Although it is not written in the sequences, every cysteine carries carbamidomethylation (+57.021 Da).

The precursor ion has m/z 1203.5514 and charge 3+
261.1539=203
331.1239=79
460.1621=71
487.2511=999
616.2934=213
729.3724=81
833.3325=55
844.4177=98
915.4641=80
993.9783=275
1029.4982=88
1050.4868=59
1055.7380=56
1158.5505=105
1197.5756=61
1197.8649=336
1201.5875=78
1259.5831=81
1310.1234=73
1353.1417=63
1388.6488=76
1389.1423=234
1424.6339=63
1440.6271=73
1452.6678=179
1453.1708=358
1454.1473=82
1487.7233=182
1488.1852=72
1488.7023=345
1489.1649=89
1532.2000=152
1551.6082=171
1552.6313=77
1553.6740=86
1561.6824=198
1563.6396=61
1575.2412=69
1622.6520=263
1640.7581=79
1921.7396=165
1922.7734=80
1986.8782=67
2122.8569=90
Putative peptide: SNEESSAGAASTDKSEAPSDSISNKNESVIEPENK
Chance of being right: 99%
Mods: none; Formula: C144H234N42O66; Calculated monoisotopic mass: 3607.6245 Da; Precursor mass error: +2.2 ppm; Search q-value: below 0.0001; Observed mass: 3607.632 Da; Order taken from the database: S1-E3, G8-A9, S11-D13, K14-E16, P18-D20, S21-I22, S23-K25, N26-E27, S28-V29, P32-E33, N34-K35
Peak identities: y2 +NK = 261.1539 | y4 +PE = 487.2511 | y5 +E = 616.2934 | y6 +I = 729.3724 | y8 +SV = 915.4641 | y10 +NE = 1158.5505 | y13 +SNK = 1487.7233 | y15++ +SI = 844.4177 | y18++ +PSD = 993.9783 | y19++ +A = 1029.4982 | y22++ +KSE = 1201.5875 | y25++ +STD = 1353.1417 | y26++ +A = 1388.6488 | y28++ +GA = 1452.6678 | y29++ +A = 1488.1852 | y31++ +SS = 1575.2412 | b3 +SNE = 331.1239 | b4 +E = 460.1621 | b9 = 833.3325 | b16 = 1551.6082 | b17 +A = 1622.6520 | b20 +PSD = 1921.7396 | b29++ = 1440.6271 | b31++ +IE = 1561.6824 | precursor-NH3+++ = 1197.8649 | y26++ M+1 = 1389.1423 | y28++ M+1 = 1453.1708

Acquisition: Sample: Nasonia vitripennis. Digestion of the proteins employed trypsin. The mass spectrometer used for acquisition was Q Exactive HF.